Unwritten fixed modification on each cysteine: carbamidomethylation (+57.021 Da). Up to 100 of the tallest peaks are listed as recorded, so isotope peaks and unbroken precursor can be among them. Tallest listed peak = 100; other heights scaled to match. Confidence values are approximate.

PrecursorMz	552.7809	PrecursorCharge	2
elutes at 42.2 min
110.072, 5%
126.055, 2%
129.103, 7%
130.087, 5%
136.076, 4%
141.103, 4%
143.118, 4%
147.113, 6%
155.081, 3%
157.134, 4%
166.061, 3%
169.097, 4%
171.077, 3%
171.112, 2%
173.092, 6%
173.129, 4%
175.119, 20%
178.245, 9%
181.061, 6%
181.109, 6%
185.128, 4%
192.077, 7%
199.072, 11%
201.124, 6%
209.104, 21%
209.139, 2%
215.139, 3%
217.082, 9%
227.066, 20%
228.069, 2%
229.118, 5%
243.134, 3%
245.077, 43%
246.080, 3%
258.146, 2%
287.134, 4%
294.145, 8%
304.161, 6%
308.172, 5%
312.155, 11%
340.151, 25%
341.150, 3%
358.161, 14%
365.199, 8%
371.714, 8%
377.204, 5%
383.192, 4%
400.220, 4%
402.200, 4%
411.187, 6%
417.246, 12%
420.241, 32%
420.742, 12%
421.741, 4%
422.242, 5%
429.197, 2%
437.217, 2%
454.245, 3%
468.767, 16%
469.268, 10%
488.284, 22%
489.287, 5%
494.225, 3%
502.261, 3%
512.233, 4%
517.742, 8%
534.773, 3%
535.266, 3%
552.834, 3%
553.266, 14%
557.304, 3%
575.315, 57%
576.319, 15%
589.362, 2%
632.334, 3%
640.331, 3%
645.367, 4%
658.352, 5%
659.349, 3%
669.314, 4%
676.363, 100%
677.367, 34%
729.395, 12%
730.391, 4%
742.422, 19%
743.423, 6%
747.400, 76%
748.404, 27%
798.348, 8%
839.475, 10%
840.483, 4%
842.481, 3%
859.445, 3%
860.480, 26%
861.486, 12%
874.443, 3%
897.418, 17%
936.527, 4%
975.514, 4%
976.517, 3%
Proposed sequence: EDLATSALER
Confidence in the match: firm, 99%
Close rivals: none found
Mods: none
Theoretical neutral mass: 1103.5459 Da
Labelled peaks:
mz,ion
175.119,y1
304.161,y2
417.246,y3
488.284,y4
575.315,y5
676.363,y6
747.400,y7
860.480,y8
975.514,y9
245.077,b2
358.161,b3
429.197,b4
287.134,y2-NH3
400.220,y3-NH3
557.304,y5-H2O
658.352,y6-H2O
729.395,y7-H2O
365.199,y7-H2O²⁺
842.481,y8-H2O
227.066,b2-H2O
340.151,b3-H2O
411.187,b4-H2O
512.233,b5-H2O
217.082,a2
155.081,int AT-H2O
157.134,int LA-CO
173.092,int AT
185.128,int LA
201.124,int DL-CO
215.139,int LE-CO
229.118,int DL
243.134,int LE
228.069,b2-H2O+i
246.080,b2+i
341.150,b3-H2O+i
489.287,y4+i
576.319,y5+i
677.367,y6+i
730.391,y7-H2O+i
748.404,y7+i
861.486,y8+i
976.517,y9+i

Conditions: organism=Moorella thermoacetica ATCC 39073. Sample conditions: strain: ATCC 39073. The sample was digested using trypsin. Peptides were fragmented with HCD and the spectra were recorded on Orbitrap Fusion Lumos.